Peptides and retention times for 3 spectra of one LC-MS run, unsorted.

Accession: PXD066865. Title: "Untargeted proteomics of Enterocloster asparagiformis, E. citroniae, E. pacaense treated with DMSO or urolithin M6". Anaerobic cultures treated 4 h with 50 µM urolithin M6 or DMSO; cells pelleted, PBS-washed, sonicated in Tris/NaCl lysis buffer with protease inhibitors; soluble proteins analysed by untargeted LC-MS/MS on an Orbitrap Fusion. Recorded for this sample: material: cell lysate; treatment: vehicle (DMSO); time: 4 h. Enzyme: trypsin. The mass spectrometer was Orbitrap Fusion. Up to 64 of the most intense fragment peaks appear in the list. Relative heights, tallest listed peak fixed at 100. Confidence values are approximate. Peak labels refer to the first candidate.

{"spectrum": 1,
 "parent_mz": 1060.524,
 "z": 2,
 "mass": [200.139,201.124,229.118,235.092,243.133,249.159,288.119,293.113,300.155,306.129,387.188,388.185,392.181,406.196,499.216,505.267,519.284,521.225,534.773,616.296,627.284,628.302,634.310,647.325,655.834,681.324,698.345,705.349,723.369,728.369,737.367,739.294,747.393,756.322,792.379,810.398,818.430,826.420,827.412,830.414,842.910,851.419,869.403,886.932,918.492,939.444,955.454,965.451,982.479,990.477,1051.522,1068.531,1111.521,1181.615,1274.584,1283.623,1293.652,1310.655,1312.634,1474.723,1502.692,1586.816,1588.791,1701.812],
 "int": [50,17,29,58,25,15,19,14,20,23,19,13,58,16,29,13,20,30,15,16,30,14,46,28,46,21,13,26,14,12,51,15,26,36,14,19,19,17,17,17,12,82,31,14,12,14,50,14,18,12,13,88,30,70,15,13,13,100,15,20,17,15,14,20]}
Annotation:
mz,ion
235.092,y2 +SE
306.129,y3 +A
647.325,y6 +LDL
810.398,y7 +Y
939.444,y8 +E
200.139,b2 +AK
698.345,b7
955.454,b9 +QE
1068.531,b10 +I
534.773,b10^2
1181.615,b11 +L
1310.655,b12 +E
655.834,b12^2
737.367,b13^2 +Y
1586.816,b14 +L
1701.812,b15 +D
851.419,b15^2
288.119,y3-H2O
792.379,y7-H2O
681.324,b7-NH3
1293.652,b12-NH3
728.369,b13-H2O^2
842.910,b15-NH3^2
1051.522,p-H2O^2
201.124,int(LD-CO)
229.118,int(LD)
243.133,int(EI)
293.113,int(EY)
300.155,int(DLA)
387.188,int(DLAS)
388.185,int(LEY-H2O)
392.181,int(YLD)
406.196,int(LEY)
499.216,int(PDTNA)
505.267,int(YLDL)
519.284,int(ILEY)
521.225,int(EYLD)
Peptide: AKPDTNAQEILEYLDLASE
How sure: 99%
Recorded at 143.3 min

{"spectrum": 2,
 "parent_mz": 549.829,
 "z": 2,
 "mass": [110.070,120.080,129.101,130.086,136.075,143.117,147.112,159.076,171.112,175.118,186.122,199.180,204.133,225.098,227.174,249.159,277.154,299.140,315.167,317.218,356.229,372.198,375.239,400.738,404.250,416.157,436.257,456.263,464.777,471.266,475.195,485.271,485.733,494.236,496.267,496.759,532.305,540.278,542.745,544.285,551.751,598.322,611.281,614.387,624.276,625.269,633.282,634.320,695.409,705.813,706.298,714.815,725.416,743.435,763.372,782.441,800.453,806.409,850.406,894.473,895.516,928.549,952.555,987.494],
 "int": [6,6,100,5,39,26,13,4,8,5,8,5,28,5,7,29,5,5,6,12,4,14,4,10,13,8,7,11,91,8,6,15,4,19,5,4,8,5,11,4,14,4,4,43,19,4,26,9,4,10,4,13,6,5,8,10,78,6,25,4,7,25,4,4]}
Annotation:
mz,ion
147.112,y1 +K
204.133,y2 +G
317.218,y3 +I
404.250,y4 +S
614.387,y6 +PI
743.435,y7 +E
800.453,y8 +G
928.549,y9 +K
464.777,y9^2
171.112,b2 +GI
356.229,b4 +KG
485.271,b5 +E
695.409,b7 +PI
782.441,b8 +S
895.516,b9 +I
952.555,b10 +G
129.101,y1-H2O
130.086,y1-NH3
186.122,y2-H2O
725.416,y7-H2O
456.263,y9-NH3^2
143.117,a2
315.167,int(KGE)
Peptide: GIKGEPISIGK
How sure: 99%
Recorded at 55.4 min

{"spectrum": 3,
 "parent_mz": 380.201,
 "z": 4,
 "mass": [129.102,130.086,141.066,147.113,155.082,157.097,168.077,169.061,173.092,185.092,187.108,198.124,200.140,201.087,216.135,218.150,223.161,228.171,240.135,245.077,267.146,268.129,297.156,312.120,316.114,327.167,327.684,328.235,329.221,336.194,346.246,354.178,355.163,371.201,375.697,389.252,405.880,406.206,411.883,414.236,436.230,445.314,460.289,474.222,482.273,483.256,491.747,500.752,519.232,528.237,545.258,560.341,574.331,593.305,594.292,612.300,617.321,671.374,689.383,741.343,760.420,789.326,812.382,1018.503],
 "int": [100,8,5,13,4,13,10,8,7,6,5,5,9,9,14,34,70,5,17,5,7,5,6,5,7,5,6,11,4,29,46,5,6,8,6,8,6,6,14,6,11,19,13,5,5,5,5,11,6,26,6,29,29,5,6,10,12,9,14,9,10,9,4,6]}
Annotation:
mz,ion
147.113,y1 +K
218.150,y2 +A
346.246,y3 +K
445.314,y4 +V
223.161,y4^2
560.341,y5 +D
689.383,y6 +E
760.420,y7 +A
297.156,y8^3 +E
1018.503,y9 +E
617.321,y11^2 +SK
411.883,y11^3
129.102,y1-H2O
130.086,y1-NH3
200.140,y2-H2O
328.235,y3-H2O
329.221,y3-NH3
671.374,y6-H2O
436.230,y8-H2O^2
500.752,y9-H2O^2
168.077,b2-H2O
169.061,b2-NH3
267.146,b3-H2O
268.129,b3-NH3
354.178,b4-H2O
355.163,b4-NH3
482.273,b5-H2O
483.256,b5-NH3
612.300,b6-NH3
741.343,b7-NH3
812.382,b8-NH3
528.237,b10-H2O^2
375.697,p-H2O^4
157.097,int(GV)
173.092,int(EA-CO)
187.108,int(VS)
198.124,int(SK-H2O)
201.087,int(EA)
216.135,int(SK)
228.171,int(VK)
245.077,int(ED)
316.114,int(AED)
414.236,int(DVKA)
474.222,int(SKEE)
Peptide: QGVSKEEAEDVKAK
How sure: 99%
Recorded at 29.4 min